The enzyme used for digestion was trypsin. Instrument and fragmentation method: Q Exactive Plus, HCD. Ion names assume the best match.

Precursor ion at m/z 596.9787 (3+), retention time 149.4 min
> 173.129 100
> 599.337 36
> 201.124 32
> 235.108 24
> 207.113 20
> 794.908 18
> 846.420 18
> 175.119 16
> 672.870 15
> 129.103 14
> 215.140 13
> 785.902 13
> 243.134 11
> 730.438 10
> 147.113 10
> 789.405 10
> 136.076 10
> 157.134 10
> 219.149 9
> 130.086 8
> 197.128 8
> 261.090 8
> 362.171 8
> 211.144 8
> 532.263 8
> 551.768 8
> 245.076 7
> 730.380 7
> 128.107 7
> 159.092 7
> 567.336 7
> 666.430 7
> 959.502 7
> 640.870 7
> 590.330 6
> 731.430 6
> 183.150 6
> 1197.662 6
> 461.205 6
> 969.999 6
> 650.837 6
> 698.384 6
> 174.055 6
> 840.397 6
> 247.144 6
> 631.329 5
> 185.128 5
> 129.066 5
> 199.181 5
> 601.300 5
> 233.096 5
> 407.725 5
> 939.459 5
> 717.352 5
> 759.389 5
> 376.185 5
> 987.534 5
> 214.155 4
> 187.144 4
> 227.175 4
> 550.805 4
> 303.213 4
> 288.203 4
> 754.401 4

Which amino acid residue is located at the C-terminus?
K, lysine.

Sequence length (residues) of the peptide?
15 residues long.

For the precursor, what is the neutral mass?
1787.914 Da, found by subtracting 1.00728 from the m/z and multiplying the difference by 3.

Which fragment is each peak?
ion	m/z
y1-18	129.103
y1-17	130.086
y1	147.113
a2	173.129
b2	201.124
y9^2+	550.805
y10-64^2+	567.336
y10-18^2+	590.330
y10^2+	599.337
y11-64^2+	640.870
y11^2+	672.870
y12-64^2+	698.384
y12^2+	730.380
y13-18^2+	785.902
y13^2+	794.908
y8	987.534
y10	1197.662

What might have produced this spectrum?
SLEDFPLLM(+15.99)DKLSHK
ID confidence: near certain, 99%
Also possible: none found

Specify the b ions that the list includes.
b2.

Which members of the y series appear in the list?
y1, y8, y9, y10, y11, y12 and y13.